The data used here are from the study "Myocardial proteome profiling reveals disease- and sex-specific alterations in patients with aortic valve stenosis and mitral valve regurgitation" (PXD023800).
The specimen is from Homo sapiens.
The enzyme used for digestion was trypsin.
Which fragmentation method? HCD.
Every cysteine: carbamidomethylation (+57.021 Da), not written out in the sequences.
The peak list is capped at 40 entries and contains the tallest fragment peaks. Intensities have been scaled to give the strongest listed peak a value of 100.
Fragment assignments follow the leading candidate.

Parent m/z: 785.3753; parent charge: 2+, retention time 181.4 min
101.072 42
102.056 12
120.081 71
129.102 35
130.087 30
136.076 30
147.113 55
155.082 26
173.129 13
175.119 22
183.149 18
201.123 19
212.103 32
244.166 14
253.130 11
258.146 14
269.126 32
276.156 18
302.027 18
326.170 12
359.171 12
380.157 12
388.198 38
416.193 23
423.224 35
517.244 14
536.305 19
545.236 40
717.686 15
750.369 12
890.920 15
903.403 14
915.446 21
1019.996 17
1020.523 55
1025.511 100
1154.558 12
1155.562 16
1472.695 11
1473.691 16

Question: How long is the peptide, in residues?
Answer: A total of 14 residues.

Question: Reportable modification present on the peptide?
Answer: None.

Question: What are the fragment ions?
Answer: 147.113 y1, 276.156 y2, 423.224 y3, 536.305 y4, 1025.511 y8, 1154.558 y9, 1472.695 y13, 155.082 b2, 212.103 b3, 269.126 b4, 416.193 b5, 545.236 b6, 903.403 b9, 129.102 y1-18, 130.087 y1-17, 258.146 y2-18, 388.198 a5, 517.244 a6, 359.171 int. PNF, 750.369 int. PNFMLF, 102.056 immonium E, 120.081 immonium F, 1155.562 y9 13C, 1473.691 y13 13C

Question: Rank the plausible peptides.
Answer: PGGGFEPNFMLFEK, 0.99

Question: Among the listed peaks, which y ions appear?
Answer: y1, y2, y3, y4, y8, y9 and y13.

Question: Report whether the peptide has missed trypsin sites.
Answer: Zero missed sites.

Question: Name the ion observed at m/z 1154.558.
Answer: What appears at m/z 1154.558 is y9, namely the last 9 residues (EPNFMLFEK), charge 1+.